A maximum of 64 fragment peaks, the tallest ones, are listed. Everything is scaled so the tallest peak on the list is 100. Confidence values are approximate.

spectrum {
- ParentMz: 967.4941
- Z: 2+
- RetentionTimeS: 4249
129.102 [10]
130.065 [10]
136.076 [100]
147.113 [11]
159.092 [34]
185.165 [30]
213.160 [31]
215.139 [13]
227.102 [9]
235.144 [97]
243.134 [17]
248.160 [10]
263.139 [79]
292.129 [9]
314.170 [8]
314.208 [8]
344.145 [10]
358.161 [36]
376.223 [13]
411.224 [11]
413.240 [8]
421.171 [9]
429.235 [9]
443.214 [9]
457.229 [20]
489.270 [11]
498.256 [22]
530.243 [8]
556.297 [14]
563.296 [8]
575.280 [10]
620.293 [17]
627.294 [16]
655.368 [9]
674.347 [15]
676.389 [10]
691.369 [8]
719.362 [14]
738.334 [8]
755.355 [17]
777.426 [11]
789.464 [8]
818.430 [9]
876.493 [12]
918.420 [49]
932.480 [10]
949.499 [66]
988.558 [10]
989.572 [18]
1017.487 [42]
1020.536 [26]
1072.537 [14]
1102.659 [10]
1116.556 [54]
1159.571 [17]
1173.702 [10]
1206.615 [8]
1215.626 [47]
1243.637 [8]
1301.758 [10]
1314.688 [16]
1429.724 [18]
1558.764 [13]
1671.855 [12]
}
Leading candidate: YVLEDVVVVYQESYTK
Confidence: firm
Calculated mass: 1932.9721 Da
Mass error: +0.8 ppm
Intensity explained: 65%
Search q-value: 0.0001
Assignments: 147.113 = y1+ | 248.160 = y2+ | 411.224 = y3+ | 498.256 = y4+ | 627.294 = y5+ | 755.355 = y6+ | 918.420 = y7+ | 1017.487 = y8+ | 1116.556 = y9+ | 1215.626 = y10+ | 1314.688 = y11+ | 1429.724 = y12+ | 1558.764 = y13+ | 1671.855 = y14+ | 263.139 = b2+ | 376.223 = b3+ | 620.293 = b5+ | 719.362 = b6+ | 818.430 = b7+ | 129.102 = y1-H2O+ | 738.334 = y6-NH3+ | 235.144 = a2+ | 691.369 = a6+ | 215.139 = int(LE-CO) | 243.134 = int(LE) | 292.129 = int(YQ) | 314.170 = int(DVV) | 344.145 = int(EDV) | 358.161 = int(LED) | 413.240 = int(DVVV) | 421.171 = int(YQE) | 443.214 = int(EDVV) | 457.229 = int(VLED) | 136.076 = immonium Y
Likely interfering peptide: VLTPAASHVILAQYETWAPSYLNVEK (3+, m/z 967.51): 213.160 = b2+ | 314.208 = b3+ | 489.270 = y4+ | 777.426 = b8+ | 876.493 = b9+ | 949.499 = y8+ | 989.572 = b10+ | 1020.536 = y9+ | 1102.659 = b11+ | 1173.702 = b12+ | 1206.615 = y10+ | 1301.758 = b13+

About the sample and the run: Sample conditions: organism: Metallosphaera javensis; material: whole cells; treatment: none (host monoculture). The digest was prepared with trypsin. Run on Orbitrap Exploris 480, fragmented with HCD.